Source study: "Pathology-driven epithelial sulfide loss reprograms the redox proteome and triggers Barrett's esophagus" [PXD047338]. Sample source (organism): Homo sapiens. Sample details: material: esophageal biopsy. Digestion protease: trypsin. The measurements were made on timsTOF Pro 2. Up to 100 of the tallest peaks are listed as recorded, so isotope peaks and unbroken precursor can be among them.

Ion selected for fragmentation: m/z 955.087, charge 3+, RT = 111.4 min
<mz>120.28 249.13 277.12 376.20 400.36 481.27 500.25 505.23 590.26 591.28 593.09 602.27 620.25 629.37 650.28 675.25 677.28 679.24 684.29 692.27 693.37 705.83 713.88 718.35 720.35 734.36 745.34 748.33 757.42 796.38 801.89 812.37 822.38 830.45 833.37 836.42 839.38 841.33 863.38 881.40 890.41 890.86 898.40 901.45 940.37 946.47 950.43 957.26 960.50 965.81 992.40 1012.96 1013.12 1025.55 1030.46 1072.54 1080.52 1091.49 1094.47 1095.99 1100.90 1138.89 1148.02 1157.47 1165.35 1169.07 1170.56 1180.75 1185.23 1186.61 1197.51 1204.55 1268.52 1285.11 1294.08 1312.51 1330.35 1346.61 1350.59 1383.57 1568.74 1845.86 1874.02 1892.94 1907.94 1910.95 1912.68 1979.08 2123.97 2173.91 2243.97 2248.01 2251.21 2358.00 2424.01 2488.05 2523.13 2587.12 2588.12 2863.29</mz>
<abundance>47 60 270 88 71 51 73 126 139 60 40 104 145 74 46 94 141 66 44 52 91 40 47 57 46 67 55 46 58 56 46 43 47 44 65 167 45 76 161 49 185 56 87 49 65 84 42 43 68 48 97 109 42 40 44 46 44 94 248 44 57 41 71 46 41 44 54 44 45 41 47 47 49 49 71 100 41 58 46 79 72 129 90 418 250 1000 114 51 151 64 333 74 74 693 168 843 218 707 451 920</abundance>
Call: FEVEDGYDLEAVLAAM[Oxidation]GM[Oxidation]GDAFSEHK (almost certain, 99%)
Mods: oxidation on M16 and oxidation on M18
Elemental formula: C124H183N29O45S2
Monoisotopic mass: 2862.2364 Da
Bond coverage: 15 of 25
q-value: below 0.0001
Protein: Serpin B13 (SERPINB13, Q9UIV8)
Location: 288-313
Species: Homo sapiens
Residues whose order the peaks leave open: F1-E2, Y7-L9, V12-L13, A15-M16, G17-M18, A21-F22, S23-K26
Marked peaks:
500.25: y4
718.35: y6
833.37: y7
890.41: y8
1094.47: y10
1312.51: y12
1383.57: y13
692.27: y13²⁺
898.40: y17²⁺
2243.97: y21
2488.05: y23
2587.12: y24
1294.08: y24²⁺
277.12: b2
505.23: b4
620.25: b5
677.28: b6
1197.51: b10
1268.52: b11
1030.46: y10-CH4SO
2523.13: y24-CH4SO
2588.12: y24+i